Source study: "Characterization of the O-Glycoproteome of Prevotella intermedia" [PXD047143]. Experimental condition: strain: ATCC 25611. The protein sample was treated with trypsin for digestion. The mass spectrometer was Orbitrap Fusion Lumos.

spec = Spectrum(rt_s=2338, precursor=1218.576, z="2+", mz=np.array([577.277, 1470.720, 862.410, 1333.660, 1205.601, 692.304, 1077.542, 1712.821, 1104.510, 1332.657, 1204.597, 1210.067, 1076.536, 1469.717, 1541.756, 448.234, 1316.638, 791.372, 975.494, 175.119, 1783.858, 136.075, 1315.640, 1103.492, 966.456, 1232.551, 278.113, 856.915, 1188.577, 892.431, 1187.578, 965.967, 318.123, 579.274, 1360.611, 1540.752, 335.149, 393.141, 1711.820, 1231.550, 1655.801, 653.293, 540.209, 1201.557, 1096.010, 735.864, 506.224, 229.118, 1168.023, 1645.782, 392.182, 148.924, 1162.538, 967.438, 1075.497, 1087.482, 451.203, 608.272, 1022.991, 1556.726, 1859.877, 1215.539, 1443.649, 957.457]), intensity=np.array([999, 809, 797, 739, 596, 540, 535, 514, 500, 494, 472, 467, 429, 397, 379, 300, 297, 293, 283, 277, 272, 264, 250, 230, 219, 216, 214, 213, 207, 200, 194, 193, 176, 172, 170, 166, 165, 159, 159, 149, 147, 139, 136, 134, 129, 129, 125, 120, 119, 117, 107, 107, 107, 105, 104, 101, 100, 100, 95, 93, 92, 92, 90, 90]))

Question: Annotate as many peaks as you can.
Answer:
* 175.119 = y1
* 335.149 = y2
* 448.234 = y3
* 577.277 = y4
* 692.304 = y5
* 791.372 = y6
* 862.410 = y7
* 975.494 = y8
* 1076.536 = y9
* 1204.597 = y10
* 1332.657 = y11
* 1469.717 = y12
* 1540.752 = y13
* 1655.801 = y14
* 1712.821 = y15
* 856.915 = y15^2
* 1783.858 = y16
* 892.431 = y16^2
* 965.967 = y17^2
* 1022.991 = y18^2
* 1104.510 = y19^2
* 229.118 = b2
* 392.182 = b3
* 506.224 = b4
* 653.293 = b5
* 1232.551 = b11
* 1360.611 = b12
* 1645.782 = b15
* 1859.877 = b17
* 318.123 = y2-17
* 1187.578 = y10-17
* 1315.640 = y11-17
* 957.457 = y17-17^2
* 1096.010 = y19-17^2
* 1443.649 = b13-18
* 1556.726 = b14-18
* 1210.067 = parent-17^2
* 278.113 = YN internal
* 393.141 = DYN internal
* 540.209 = DYNF internal
* 136.075 = imm Y
* 1077.542 = y9 M+1
* 1188.577 = y10-17 M+1
* 1205.601 = y10 M+1
* 1316.638 = y11-17 M+1
* 1333.660 = y11 M+1

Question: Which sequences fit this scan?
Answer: IDYNFAGDAHQQTIAVDELC[+57.0215]R
Chance of being right: 90%
Close rivals: n/a

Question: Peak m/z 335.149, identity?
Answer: What appears at m/z 335.149 is y2, namely the last 2 residues (CR), charge 1+.